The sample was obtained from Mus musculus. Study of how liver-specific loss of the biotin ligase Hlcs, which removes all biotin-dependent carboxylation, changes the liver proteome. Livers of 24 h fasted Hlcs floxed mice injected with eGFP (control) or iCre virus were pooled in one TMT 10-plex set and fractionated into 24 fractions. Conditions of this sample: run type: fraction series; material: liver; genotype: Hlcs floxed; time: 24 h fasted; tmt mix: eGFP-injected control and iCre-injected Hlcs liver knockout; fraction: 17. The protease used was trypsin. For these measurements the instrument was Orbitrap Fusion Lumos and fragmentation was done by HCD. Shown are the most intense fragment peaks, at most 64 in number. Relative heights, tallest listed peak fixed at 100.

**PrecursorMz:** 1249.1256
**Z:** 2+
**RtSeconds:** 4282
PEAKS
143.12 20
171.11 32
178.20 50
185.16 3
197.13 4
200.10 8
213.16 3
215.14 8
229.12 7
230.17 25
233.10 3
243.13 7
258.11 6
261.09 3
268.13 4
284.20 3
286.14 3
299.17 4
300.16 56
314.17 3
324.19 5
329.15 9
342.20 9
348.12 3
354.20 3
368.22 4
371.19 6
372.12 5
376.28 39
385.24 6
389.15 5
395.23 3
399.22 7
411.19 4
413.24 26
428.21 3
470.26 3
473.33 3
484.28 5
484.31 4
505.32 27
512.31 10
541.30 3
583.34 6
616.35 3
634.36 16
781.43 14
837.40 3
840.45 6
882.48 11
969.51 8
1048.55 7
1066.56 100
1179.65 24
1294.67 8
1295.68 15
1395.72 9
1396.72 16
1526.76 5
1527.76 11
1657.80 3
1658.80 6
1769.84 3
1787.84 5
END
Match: AVEIVAQEMMTDLPSTFEEK(tmt) [very strong, 99%]
Chemical formula: C106[13C]4H178N23[15N]O37S2
Monoisotopic mass: 2496.2331 Da
Error: +1.4 ppm
Cleavages seen: 17 of 19
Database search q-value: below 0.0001
Protein's organism: Mus musculus
Peak identities: 143.12: a2; 171.11: b2; 185.16: int. IV-CO; 200.10: int. AQ; 213.16: int. IV; 215.14: int. EI-CO; 229.12: int. VE; 230.17: cleaved tag; 233.10: int. MT; 243.13: int. EI; 258.11: int. QE; 261.09: int. EM; 268.13: int. PST-H2O; 284.20: int. IVA; 286.14: int. PST; 299.17: int. VAQ; 300.16: b3; 324.19: int. VEI-H2O; 329.15: int. AQE; 342.20: int. VEI; 348.12: int. MTD; 376.28: y1; 385.24: a4; 389.15: int. QEM; 395.23: b4-H2O; 399.22: int. LPST; 413.24: b4; 428.21: int. VAQE; 484.31: a5; 505.32: y2; 512.31: b5; 583.34: b6; 616.35: y3-H2O; 634.36: y3; 781.43: y4; 840.45: b8; 882.48: y5; 969.51: y6; 1048.55: y7-H2O; 1066.56: y7; 1179.65: y8; 1294.67: y9; 1395.72: y10; 1526.76: y11; 1657.80: y12